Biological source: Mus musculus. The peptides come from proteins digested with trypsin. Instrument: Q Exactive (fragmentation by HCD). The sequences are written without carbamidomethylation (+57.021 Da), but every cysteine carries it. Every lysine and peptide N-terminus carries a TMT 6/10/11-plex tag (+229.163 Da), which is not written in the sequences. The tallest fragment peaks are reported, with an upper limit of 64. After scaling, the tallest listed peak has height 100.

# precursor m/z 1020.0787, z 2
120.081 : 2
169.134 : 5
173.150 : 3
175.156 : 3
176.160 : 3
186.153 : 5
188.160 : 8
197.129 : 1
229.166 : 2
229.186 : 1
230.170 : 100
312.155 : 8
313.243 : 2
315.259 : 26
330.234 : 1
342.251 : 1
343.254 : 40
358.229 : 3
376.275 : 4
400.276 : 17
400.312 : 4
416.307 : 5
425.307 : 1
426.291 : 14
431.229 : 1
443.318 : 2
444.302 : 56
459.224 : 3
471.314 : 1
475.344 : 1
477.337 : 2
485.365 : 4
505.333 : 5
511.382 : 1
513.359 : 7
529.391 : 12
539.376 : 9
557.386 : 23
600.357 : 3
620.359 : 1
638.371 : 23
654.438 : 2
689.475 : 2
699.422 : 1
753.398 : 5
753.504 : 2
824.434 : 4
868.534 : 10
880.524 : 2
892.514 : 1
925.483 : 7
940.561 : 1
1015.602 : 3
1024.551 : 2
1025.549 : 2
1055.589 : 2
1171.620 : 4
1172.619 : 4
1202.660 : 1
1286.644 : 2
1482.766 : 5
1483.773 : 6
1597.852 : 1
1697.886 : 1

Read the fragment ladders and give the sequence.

Given a precursor m/z of 1020.0787 and a charge of 2+, the neutral mass equals 2038.143 Da.

y series, read from the C-terminus, starting from water plus a proton (19.018):
y? 638.371: +619.353 = a gap that this step does not resolve
y? 753.398: +115.027 = D
y? 824.434: +71.036 = A
y? 925.483: +101.049 = T
y? 1024.551: +99.068 = V
y? 1171.620: +147.069 = F
y? 1286.644: +115.024 = D
y? 1482.766: +196.122 = a gap consistent with P + V
Last y ion to MH+: 556.38 = a gap that this step does not resolve

b series from the N-terminal end, starting value H+ (1.007):
b1 343.254: +342.247 = L/I with the terminal +229.16
b2 444.302: +101.048 = T
b3 557.386: +113.084 = L/I
b4 654.438: +97.052 = P
b5 753.504: +99.066 = V
b6 868.534: +115.030 = D
b7 1015.602: +147.068 = F

Combined: LTLPVDFVTAD(619.353 Da). These steps give only the mass of each gap. L is written for L/I.

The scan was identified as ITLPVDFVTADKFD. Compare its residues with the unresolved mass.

Gap 619.353 -> K[+229.1629]FD (619.353)
Calculated mass 2038.139 Da; observed 2038.143 Da.

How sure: secure, 99%
Labelled peaks: 230.170 whole tag, 444.302 b2, 343.254 b1, 315.259 a1, 557.386 b3, 638.371 y3, 426.291 b2-H2O, 529.391 a3, 868.534 b6, 539.376 b3-H2O, 312.155 int. PVD, 925.483 y6, 1483.773 y11 iso1, 416.307 a2, 169.134 int. PV-CO, 1482.766 y11, 505.333 int. KF, 753.398 y4, 1172.619 y8 iso1, 1171.620 y8, 824.434 y5, 459.224 int. PVDF, 1015.602 b7, 654.438 b4, 120.081 immonium F, 477.337 int. KF-CO, 753.504 b5, 1286.644 y9, 1024.551 y7, 197.129 int. PV, 620.359 y3-H2O